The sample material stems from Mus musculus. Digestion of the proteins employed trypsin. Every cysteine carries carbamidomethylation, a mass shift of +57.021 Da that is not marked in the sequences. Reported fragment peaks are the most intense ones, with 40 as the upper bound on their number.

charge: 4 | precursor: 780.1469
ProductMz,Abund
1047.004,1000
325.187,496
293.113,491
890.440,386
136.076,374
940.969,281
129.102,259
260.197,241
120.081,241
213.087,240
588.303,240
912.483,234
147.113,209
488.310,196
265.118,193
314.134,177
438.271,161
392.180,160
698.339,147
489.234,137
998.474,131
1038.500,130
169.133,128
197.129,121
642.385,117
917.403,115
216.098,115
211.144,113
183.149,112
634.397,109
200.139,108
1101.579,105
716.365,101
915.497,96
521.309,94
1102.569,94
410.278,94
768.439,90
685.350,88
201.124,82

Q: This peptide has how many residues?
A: It contains 27 residues.

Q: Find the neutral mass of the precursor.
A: It is 3116.558 Da, since (m/z − 1.00728) × 4 gives that value.

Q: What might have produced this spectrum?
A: YEVPVPLNIPDTPTSSEENRLYDVEIK
Conf.: high
Next best: nothing close

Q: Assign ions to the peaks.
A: 129.102 -> y1-H2O | 136.076 -> immonium Y | 147.113 -> y1 | 169.133 -> internal VP-CO | 183.149 -> internal PL-CO | 197.129 -> internal VP | 211.144 -> internal PL | 213.087 -> internal PD | 260.197 -> y2 | 265.118 -> a2 | 293.113 -> b2 | 314.134 -> internal PDT | 325.187 -> internal PLN | 392.180 -> b3 | 438.271 -> internal PLNI | 488.310 -> y4 | 489.234 -> b4 | 521.309 -> internal PVPLN | 588.303 -> b5 | 685.350 -> b6 | 698.339 -> y18+++ | 890.440 -> y15++ | 912.483 -> b8 | 940.969 -> y16++ | 998.474 -> y17++ | 1038.500 -> y18-NH3++ | 1047.004 -> y18++

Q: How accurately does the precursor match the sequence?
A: We calculate m/z 780.1461, so the error is +1.0 ppm.

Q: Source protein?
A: Sucrase-isomaltase, intestinal (Sis, F8VQM5), residues 1033 to 1059.